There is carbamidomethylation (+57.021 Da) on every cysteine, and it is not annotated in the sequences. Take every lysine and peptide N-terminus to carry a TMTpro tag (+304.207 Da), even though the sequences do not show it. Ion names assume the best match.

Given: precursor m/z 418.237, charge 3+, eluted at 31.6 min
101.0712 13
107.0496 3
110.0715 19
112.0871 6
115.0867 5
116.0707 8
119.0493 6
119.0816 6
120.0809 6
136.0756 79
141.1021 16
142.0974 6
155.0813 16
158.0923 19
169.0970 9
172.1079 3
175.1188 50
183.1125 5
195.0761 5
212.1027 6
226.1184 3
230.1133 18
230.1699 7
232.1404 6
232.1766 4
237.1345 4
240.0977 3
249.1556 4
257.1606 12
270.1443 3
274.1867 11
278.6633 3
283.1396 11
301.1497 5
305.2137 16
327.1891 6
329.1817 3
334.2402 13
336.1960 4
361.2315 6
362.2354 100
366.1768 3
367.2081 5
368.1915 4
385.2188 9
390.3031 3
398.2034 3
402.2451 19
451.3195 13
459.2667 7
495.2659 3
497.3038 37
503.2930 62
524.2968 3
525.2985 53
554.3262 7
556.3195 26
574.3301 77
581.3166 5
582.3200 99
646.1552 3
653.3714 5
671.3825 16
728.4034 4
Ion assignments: 101.0712 = imm(Q), 112.0871 = imm(R-NH3), 136.0756 = imm(Y), 141.1021 = int. PA-CO, 155.0813 = int. GP, 158.0923 = y1-NH3, 169.0970 = int. PA, 175.1188 = y1, 212.1027 = int. TQ-H2O, 226.1184 = int. GPA, 230.1133 = int. TQ, 257.1606 = y2-NH3, 270.1443 = int. PAT, 274.1867 = y2, 278.6633 = y5-H2O++, 283.1396 = int. ATQ-H2O, 301.1497 = int. ATQ, 305.2137 = intact tag, 327.1891 = y6-H2O++, 329.1817 = int. TQV, 334.2402 = a1, 336.1960 = y6++, 362.2354 = b1, 385.2188 = y3-NH3, 398.2034 = int. PATQ, 402.2451 = y3, 497.3038 = a2, 503.2930 = y4, 525.2985 = b2, 554.3262 = a3, 556.3195 = y5-H2O, 574.3301 = y5, 582.3200 = b3, 653.3714 = y6-H2O, 671.3825 = y6, 728.4034 = y7
Candidates, best first: {"GYGPATQVR": "high, 99%"}
Elemental formula: C49[13C]7H90N14[15N]2O16
Theoretical neutral mass: 1251.6896 Da
Bond coverage: 8 of 8
Measured neutral mass: 1251.689 Da
Residues whose order the peaks leave open: none

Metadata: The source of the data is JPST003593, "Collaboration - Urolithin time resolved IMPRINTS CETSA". The sample material stems from Homo sapiens. Conditions of this sample: strain: HEK293; material: cells; fraction: 8. The digest was prepared with trypsin. MS2 spectra: HCD, acquired on Q Exactive.